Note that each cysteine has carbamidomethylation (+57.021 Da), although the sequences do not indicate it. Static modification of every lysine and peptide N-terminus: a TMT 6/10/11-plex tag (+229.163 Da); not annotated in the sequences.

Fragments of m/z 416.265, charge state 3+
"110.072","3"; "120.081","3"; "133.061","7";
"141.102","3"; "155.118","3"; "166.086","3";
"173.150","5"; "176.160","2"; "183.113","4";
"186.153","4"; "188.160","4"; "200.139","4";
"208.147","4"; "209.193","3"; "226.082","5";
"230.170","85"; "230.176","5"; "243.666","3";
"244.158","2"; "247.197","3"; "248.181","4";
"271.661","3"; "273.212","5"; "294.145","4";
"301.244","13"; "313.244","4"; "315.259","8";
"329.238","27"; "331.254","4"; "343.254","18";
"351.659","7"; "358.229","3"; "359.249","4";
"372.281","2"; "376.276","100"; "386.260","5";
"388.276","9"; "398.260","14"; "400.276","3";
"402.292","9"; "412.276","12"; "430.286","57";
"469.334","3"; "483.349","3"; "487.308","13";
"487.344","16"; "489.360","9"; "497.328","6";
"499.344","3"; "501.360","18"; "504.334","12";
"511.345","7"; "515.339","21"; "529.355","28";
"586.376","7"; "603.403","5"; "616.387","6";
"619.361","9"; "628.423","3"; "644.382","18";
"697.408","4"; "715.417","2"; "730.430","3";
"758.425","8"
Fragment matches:
- y1, 376.276
- y2, 504.334
- y3, 619.361
- b1, 343.254
- b2, 430.286
- b3, 529.355
- b4, 628.423
- y1-NH3, 359.249
- y2-NH3, 487.308
- y2-NH3++, 244.158
- b2-H2O, 412.276
- b3-H2O, 511.345
- a1, 315.259
- a2, 402.292
- a3, 501.360
- whole tag, 230.170
Top hit: LSVVDQK
Confidence: strong, 95%
Modified residues: only the fixed ones; Elemental formula: C50[13C]8H101N11[15N]2O16; Backbone bonds with an ion: 6 of 6; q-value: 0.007; From protein: Something about silencing protein 10 (UTP3, Q9NQZ2); Location: 311-317; Taxon: Homo sapiens; Measured neutral mass: 1245.773 Da; Residues the ladder does not order: none
Likely co-fragmented peptide: VSVENIK/3 at m/z 416.26, with y2 489.360, b3 515.339, y3 603.403, b4 644.382, b5 758.425

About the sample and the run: The biological source of the sample is Homo sapiens. Recorded for this sample: run type: fraction series; material: cells; fraction: 5. Proteolysis was carried out with trypsin. Spectra from Q Exactive HF, fragmentation method HCD.